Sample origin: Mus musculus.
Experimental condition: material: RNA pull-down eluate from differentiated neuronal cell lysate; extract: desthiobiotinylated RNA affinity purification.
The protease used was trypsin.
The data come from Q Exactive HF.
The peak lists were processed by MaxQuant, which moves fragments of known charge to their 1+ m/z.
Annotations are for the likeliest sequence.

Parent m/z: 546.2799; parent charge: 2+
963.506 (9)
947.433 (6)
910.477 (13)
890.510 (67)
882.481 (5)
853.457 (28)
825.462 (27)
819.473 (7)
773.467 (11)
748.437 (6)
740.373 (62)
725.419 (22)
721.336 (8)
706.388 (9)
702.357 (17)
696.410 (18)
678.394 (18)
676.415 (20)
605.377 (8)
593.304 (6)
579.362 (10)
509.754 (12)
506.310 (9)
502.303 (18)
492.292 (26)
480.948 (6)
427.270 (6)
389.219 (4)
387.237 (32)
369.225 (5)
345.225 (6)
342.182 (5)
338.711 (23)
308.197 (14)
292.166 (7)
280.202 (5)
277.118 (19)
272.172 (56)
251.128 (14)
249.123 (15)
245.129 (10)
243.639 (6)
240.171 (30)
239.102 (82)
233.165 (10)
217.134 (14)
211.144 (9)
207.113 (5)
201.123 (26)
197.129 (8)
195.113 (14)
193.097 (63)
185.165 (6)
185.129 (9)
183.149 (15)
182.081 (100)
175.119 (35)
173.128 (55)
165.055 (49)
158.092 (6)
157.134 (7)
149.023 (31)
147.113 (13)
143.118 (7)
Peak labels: 182.081 [y1 +Y] | 239.102 [y2 +G] | 245.129 [b2 +FP] | 342.182 [b3 +P] | 740.373 [b9] | 853.457 [b10 +I] | 910.477 [b11 +G] | 217.134 [a2] | 825.462 [a10] | 882.481 [a11] | 308.197 [internal PPL]
Proposed peptide: FPPLGGGGGIGY - likely
Neutral mass: 1090.545 Da